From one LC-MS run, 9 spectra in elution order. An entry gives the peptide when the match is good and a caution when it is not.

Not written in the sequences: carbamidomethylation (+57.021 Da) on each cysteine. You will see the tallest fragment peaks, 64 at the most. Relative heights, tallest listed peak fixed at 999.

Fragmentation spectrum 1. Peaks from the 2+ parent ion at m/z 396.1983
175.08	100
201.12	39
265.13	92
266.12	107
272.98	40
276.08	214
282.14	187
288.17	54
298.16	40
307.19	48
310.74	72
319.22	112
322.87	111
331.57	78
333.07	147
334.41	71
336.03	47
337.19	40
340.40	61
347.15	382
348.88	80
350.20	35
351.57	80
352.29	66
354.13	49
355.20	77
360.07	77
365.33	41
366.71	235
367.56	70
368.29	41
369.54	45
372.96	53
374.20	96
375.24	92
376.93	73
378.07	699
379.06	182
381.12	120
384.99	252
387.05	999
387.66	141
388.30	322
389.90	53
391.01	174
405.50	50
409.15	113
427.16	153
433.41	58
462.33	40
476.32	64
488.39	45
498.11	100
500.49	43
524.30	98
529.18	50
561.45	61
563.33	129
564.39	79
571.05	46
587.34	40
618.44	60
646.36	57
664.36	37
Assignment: EVSEATR
Posterior probability: 90%
Explained peaks:
* 175.08 = y1
* 201.12 = a2
* 276.08 = y2
* 282.14 = y5(2+)
* 288.17 = a3
* 298.16 = b3-H2O
* 347.15 = y3
* 387.05 = precursor-H2O(2+)
* 427.16 = b4-H2O
* 476.32 = y4
* 498.11 = b5-H2O
* 563.33 = y5

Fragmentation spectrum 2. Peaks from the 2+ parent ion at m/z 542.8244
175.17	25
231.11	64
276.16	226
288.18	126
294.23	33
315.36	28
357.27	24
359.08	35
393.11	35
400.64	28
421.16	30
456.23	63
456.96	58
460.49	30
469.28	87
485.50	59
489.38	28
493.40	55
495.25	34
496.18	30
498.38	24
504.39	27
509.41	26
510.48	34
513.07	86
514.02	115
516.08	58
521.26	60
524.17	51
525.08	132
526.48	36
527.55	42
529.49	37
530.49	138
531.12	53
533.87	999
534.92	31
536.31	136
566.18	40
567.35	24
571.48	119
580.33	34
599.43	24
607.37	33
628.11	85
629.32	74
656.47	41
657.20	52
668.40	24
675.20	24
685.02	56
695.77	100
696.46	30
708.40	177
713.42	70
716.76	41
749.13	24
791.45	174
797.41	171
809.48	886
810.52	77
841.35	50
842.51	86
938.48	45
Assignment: FKTTTIVFK
Posterior probability: 85%
Explained peaks:
* 276.16 = b2
* 294.23 = y2
* 359.08 = b3-H2O
* 393.11 = y3
* 469.28 = y8(2+)
* 489.38 = y4-NH3
* 533.87 = precursor-H2O(2+)
* 607.37 = y5
* 708.40 = y6
* 791.45 = b7
* 809.48 = y7
* 810.52 = y7 iso1
* 938.48 = b8

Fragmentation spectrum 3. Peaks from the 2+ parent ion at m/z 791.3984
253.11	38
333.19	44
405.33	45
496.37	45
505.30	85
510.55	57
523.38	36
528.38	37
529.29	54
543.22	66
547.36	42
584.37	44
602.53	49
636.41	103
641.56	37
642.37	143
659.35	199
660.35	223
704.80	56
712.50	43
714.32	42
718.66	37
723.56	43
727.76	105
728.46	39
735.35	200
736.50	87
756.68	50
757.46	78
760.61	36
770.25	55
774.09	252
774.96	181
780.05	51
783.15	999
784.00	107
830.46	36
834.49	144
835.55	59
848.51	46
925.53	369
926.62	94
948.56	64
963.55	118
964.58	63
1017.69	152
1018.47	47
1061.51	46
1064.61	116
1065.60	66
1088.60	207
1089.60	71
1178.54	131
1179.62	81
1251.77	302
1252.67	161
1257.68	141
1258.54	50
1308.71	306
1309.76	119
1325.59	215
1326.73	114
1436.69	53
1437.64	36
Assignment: unidentified

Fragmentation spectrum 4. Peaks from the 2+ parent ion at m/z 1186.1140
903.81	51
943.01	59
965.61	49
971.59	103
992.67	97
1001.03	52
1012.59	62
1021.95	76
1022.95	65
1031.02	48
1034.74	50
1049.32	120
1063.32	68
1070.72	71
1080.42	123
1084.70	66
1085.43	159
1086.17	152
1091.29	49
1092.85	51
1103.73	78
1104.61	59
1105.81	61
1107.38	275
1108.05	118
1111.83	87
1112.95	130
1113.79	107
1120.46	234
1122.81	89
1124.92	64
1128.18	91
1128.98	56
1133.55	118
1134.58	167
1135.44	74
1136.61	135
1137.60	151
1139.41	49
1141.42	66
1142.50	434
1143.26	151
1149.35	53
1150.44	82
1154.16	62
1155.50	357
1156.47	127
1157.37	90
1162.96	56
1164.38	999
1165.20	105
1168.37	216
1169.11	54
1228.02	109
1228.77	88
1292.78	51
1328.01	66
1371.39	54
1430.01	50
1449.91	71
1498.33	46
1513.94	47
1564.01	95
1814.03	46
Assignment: no confident match

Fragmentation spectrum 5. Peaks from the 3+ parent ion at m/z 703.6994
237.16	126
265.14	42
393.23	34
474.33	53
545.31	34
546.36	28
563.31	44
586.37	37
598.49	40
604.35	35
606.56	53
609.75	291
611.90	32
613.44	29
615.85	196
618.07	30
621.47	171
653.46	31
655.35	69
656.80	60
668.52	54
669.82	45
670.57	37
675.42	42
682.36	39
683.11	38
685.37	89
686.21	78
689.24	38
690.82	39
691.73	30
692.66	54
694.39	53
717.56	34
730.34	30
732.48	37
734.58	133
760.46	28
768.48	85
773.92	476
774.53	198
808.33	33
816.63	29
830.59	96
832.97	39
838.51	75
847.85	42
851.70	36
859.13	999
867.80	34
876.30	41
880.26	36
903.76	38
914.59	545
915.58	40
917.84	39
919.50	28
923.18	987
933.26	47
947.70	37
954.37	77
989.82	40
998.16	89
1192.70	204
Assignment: TYQGIFSFDVLGLQDIHR
Posterior probability: 90%
Explained peaks:
* 237.16 = a2
* 265.14 = b2
* 393.23 = b3
* 545.31 = b5-H2O
* 563.31 = b5
* 609.75 = y16-H2O(3+)
* 615.85 = y16(3+)
* 668.52 = y5
* 773.92 = y13(2+)
* 830.59 = y14(2+)
* 838.51 = y7
* 859.13 = y15(2+)
* 923.18 = y16(2+)

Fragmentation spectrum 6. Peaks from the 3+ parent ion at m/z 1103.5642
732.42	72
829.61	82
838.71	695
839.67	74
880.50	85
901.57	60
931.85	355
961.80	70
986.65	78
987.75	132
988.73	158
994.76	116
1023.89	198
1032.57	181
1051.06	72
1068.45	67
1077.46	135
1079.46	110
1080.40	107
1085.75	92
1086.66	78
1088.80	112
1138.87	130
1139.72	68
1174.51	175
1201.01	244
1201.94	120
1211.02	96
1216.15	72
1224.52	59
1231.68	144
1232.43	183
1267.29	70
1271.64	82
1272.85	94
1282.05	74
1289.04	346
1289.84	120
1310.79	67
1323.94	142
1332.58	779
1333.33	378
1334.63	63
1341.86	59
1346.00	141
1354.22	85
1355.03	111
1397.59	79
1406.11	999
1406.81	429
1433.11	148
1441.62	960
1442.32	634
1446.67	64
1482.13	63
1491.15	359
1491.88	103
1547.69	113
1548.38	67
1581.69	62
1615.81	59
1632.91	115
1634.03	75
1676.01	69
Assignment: none found

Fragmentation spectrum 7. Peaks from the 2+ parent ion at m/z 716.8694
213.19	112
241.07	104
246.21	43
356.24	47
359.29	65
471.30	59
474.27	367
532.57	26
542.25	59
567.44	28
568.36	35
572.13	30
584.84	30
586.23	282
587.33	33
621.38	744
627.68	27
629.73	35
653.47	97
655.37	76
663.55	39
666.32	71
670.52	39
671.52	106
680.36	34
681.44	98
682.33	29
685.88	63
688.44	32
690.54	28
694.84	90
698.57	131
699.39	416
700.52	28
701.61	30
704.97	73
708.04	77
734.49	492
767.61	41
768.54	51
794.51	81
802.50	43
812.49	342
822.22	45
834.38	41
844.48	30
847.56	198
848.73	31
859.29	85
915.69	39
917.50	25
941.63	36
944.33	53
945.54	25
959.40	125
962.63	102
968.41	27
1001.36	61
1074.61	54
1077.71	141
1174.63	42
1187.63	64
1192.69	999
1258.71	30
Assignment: no peptide assigned

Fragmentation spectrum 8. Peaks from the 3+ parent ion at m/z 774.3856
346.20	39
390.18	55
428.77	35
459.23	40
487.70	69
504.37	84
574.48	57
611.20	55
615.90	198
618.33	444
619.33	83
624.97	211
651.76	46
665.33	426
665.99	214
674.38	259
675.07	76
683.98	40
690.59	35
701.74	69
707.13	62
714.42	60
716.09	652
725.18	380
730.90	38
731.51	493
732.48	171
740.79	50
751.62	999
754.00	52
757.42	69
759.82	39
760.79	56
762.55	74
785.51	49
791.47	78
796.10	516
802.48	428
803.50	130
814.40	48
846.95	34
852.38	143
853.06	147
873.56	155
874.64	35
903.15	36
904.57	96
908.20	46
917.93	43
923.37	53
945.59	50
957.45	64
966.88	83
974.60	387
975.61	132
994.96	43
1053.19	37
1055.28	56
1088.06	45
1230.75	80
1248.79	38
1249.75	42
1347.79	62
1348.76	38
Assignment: none found

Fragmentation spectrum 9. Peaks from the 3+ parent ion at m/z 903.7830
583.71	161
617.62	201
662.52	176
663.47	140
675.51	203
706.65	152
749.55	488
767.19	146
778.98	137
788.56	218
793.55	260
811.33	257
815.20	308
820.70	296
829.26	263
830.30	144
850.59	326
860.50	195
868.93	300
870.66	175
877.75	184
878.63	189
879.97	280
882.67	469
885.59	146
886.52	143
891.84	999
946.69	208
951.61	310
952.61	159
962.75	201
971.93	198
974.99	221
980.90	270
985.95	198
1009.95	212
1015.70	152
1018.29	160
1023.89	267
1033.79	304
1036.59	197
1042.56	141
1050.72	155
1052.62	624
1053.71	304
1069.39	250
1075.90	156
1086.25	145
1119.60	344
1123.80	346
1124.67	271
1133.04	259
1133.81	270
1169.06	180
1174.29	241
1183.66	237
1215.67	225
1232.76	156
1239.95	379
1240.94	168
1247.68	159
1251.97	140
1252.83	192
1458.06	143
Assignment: no reliable match

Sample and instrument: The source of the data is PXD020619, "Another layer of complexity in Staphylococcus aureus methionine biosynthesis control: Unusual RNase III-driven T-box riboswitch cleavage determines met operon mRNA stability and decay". Sampled organism(s): Staphylococcus aureus subsp. aureus str. Newman. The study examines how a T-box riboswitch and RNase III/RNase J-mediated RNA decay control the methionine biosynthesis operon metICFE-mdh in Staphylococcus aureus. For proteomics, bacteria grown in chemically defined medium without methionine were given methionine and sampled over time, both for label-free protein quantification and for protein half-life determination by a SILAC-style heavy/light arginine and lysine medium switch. Recorded for this sample: strain: Newman; material: cells; medium: chemically defined medium without methionine; treatment: methionine addition after methionine deprivation; dose: 10 mM methionine; time: 240 min after methionine addition; method: Orbitrap Elite, label-free. The protease here was trypsin. Precursor fragmentation: CID. Expect fragment mass errors of up to 0.5 m/z.